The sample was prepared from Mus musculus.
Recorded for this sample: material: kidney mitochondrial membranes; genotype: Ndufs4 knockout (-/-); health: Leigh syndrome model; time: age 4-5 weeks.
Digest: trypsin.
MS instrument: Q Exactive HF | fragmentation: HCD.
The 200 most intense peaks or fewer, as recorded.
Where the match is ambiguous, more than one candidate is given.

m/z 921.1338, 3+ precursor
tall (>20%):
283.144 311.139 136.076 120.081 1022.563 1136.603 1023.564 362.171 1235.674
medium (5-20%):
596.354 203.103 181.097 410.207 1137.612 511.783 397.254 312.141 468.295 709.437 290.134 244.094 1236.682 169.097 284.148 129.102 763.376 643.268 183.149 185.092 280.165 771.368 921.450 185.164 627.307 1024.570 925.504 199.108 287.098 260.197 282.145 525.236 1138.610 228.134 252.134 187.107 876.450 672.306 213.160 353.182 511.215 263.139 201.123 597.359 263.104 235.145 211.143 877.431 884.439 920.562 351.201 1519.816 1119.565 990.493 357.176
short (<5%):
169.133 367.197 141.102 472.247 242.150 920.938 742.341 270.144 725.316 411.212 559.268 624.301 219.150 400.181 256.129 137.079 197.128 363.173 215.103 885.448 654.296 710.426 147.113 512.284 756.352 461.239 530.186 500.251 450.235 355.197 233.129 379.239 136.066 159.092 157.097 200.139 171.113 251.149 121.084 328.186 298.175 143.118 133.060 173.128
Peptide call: FYVFDVLDQDGNIVNPSEIQAHLK, confident
Modifications: none | Calculated monoisotopic mass: 2760.3759 Da | Precursor mass error: +1.3 ppm | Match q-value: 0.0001 | Protein's organism: Mus musculus | Precursor neutral mass: 2760.380 Da | Peptide ends: one end was not made by the enzyme
Peak assignments: 120.081 -> imm F | 121.084 -> imm F isotope | 129.102 -> y1-18 | 136.076 -> imm Y | 137.079 -> imm Y isotope | 147.113 -> y1 | 157.097 -> int(PS-28) | 185.092 -> int(PS) | 185.164 -> int(VL-28) | 187.107 -> int(DV-28) | 200.139 -> int(NI-28) | 213.160 -> int(VL) | 215.103 -> int(DV) | 228.134 -> int(NI) | 235.145 -> int(YV-28) | 242.150 -> int(IQ) | 244.094 -> int(DQ) | 251.149 -> int(HL) | 260.197 -> y2 | 263.104 -> int(FD) | 263.139 -> int(YV) | 283.144 -> a2 | 284.148 -> a2 isotope | 287.098 -> int(DGN) | 311.139 -> b2 | 312.141 -> b2 isotope | 328.186 -> int(DVL) | 357.176 -> int(LDQ) | 362.171 -> int(VFD) | 363.173 -> int(VFD) isotope | 397.254 -> y3 | 400.181 -> int(DGNI) | 410.207 -> b3 | 411.212 -> b3 isotope | 461.239 -> int(VFDV) | 468.295 -> y4 | 511.783 -> y9^2 | 512.284 -> y9^2 isotope | 525.236 -> int(YVFD) | 596.354 -> y5 | 597.359 -> y5 isotope | 654.296 -> b5-18 | 672.306 -> b5 | 709.437 -> y6 | 771.368 -> b6 | 884.439 -> b7 | 885.448 -> b7 isotope | 925.504 -> y8 | 1022.563 -> y9 | 1023.564 -> y9 isotope | 1024.570 -> y9 2nd isotope | 1119.565 -> y10-17 | 1136.603 -> y10 | 1137.612 -> y10 isotope | 1138.610 -> y10 2nd isotope | 1235.674 -> y11 | 1236.682 -> y11 isotope | 1519.816 -> y14